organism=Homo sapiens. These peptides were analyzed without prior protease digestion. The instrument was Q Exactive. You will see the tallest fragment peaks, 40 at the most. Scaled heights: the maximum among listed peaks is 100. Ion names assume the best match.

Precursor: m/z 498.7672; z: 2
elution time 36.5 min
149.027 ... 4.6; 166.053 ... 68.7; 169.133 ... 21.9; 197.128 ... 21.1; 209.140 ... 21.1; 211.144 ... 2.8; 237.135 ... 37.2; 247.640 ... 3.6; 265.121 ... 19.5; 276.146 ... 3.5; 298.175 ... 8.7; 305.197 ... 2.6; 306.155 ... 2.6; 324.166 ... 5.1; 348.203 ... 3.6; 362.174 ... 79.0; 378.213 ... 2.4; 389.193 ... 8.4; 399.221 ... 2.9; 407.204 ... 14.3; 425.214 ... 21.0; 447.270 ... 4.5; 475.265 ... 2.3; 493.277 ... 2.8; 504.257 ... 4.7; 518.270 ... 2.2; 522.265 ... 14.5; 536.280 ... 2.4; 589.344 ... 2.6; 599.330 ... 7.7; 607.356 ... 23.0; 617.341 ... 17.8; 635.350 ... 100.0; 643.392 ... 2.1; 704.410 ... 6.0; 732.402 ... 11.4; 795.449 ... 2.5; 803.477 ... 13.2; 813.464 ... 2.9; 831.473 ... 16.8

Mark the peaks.
* 166.053 = y1
* 265.121 = y2
* 362.174 = y3
* 237.135 = b2
* 324.166 = b3
* 425.214 = b4
* 522.265 = b5
* 635.350 = b6
* 732.402 = b7
* 831.473 = b8
* 298.175 = y3-CH4SO
* 306.155 = b3-H2O
* 407.204 = b4-H2O
* 504.257 = b5-H2O
* 617.341 = b6-H2O
* 813.464 = b8-H2O
* 209.140 = a2
* 607.356 = a6
* 704.410 = a7
* 803.477 = a8
* 169.133 = internal PV-CO
* 197.128 = internal PV
* 211.144 = internal PL
* 399.221 = internal STPL

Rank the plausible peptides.
HVSTPLPVM[+15.9949]
Estimated confidence: very strong

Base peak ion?
Identity of m/z 635.350: b6 - the first 6 residues (HVSTPL), charge 1+.

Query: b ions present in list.
b2, b3, b4, b5, b6, b7 and b8.

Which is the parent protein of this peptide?
Polyamine deacetylase HDAC10 (HDAC10, Q969S8), residues 543 to 551.

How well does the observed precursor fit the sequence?
m/z calculated: 498.7628. Resulting error: +8.9 ppm.